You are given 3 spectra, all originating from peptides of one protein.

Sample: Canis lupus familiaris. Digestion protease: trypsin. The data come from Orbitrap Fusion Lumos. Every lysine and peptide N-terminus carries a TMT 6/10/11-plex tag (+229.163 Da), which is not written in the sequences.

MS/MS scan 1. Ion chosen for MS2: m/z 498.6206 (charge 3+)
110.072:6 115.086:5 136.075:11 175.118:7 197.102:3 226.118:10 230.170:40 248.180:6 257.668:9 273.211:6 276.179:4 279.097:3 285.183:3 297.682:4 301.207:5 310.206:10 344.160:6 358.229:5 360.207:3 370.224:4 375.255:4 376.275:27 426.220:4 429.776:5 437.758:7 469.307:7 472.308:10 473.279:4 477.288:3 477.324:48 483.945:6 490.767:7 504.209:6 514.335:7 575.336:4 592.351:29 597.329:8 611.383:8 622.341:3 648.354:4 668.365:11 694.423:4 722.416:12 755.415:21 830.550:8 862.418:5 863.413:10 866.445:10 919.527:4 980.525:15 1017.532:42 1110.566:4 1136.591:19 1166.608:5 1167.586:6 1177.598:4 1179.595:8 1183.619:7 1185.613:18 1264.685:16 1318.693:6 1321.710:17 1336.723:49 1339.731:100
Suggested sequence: AGRPQYDTK
Reliability: confident
Assignments: imm(Y) 136.075, intact tag 230.170, b3^2 257.668, a1 273.211, b4-17^2 297.682, b1 301.207, b2 358.229, b5^2 370.224, y1 376.275, y2 477.324, y6^2 490.767, int(PQYD) 504.209, b3 514.335, y3 592.351, y8^2 597.329, b4 611.383, b5-17 722.416, y4 755.415, y5-17 866.445, y6 980.525, b7 1017.532

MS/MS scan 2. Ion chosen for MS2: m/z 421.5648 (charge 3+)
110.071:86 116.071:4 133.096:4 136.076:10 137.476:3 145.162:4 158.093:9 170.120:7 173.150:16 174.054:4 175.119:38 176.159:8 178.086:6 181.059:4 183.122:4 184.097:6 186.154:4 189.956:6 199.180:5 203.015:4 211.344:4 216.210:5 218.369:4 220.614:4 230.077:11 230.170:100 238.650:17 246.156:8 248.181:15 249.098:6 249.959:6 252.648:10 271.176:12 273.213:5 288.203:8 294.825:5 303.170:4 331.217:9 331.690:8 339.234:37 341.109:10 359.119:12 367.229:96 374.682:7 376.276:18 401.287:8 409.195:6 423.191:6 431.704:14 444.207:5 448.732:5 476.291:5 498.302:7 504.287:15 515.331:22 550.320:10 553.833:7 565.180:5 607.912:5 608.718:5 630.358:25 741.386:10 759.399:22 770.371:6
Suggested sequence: HHEDNLLR
Reliability: confident
Assignments: imm(H) 110.071, y1-17 158.093, y1 175.119, int(DN) 230.077, intact tag 230.170, b2^2 252.648, y2-17 271.176, y2 288.203, a1 339.234, int(EDN-18) 341.109, int(EDN) 359.119, b1 367.229, b4^2 374.682, y3 401.287, b5-17^2 423.191, b5^2 431.704, y7^2 448.732, a2 476.291, y4-17 498.302, b2 504.287, y4 515.331, y5 630.358, y6-18 741.386, y6 759.399

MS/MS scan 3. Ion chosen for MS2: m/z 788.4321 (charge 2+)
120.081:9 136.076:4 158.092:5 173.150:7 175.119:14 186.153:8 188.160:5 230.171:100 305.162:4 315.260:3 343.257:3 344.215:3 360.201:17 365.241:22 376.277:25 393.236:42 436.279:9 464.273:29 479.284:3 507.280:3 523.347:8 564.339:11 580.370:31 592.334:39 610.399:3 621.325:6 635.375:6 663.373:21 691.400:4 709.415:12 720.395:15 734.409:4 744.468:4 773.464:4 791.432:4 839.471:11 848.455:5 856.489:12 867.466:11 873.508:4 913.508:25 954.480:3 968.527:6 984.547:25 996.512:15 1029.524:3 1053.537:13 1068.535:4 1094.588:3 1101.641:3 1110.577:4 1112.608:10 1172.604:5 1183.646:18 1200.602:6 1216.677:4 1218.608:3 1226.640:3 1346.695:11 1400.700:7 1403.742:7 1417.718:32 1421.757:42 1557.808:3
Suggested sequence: YAQAGFEGFK
Reliability: confident
Assignments: imm(F) 120.081, imm(Y) 136.076, intact tag 230.171, a1 365.241, y1 376.277, b1 393.236, a2 436.279, b2 464.273, y2 523.347, a3 564.339, y3 580.370, b3 592.334, a4 635.375, b4 663.373, y4-18 691.400, y4 709.415, b5 720.395, y5-17 839.471, y5 856.489, b6 867.466, y6 913.508, y7 984.547, b7 996.512, b8 1053.537, y8-18 1094.588, y8 1112.608, a9 1172.604, y9 1183.646, b9 1200.602

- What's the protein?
  U5 small nuclear ribonucleoprotein 200 kDa helicase (SNRNP200, A0A8C0RIK1).